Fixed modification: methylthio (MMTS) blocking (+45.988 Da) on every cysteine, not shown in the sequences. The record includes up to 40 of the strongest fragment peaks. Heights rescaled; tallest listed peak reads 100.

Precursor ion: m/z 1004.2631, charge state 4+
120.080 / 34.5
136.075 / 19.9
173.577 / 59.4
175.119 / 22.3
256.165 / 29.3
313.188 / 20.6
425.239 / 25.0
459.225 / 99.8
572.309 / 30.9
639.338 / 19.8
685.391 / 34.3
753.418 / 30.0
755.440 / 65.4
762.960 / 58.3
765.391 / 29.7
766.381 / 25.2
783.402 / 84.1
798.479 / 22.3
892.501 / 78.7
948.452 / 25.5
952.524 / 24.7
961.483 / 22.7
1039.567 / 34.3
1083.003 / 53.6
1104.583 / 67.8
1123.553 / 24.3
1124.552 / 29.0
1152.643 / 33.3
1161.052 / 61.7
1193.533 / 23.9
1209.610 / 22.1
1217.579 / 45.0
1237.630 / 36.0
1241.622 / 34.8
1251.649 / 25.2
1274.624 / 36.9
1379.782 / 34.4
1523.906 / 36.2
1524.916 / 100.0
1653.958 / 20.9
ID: QALQGDAVPVFDLLILGVGPDGHTCSLFPDHPLLQER (confidence 90%)
Modified residues: only the fixed ones
Chemical formula: C180H281N47O53S2
Theoretical neutral mass: 4013.0179 Da
Cleavages seen: 13 of 36
Source protein: 6-phosphogluconolactonase (Pgls, Q9CQ60)
Protein's organism: Mus musculus
Neutral mass: 4013.023 Da
Annotation:
120.08 F immonium
175.12 y1+
313.19 b3+
459.23 internal PVFD
572.31 internal PVFDL
685.39 internal PVFDLL
755.44 y6+
765.39 b8-H2O+
766.38 b8-NH3+
783.40 b8+
892.50 y7+
948.45 y16++
1083.00 y19++
1104.58 y9+
1161.05 y21++
1217.58 y22++
1237.63 b35+++
1241.62 b12+
1251.65 y10+

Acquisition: The sample derives from Mus musculus. Sample details: material: lacrimal gland; strain: NOR/LtJ (NOD-derived); health: Sjögren's disease model (dry eye); time: 38 weeks of age; extract: urea lysate, S-Trap tryptic digest. The peptides come from proteins digested with trypsin. Run on Orbitrap Fusion ETD, fragmented with HCD.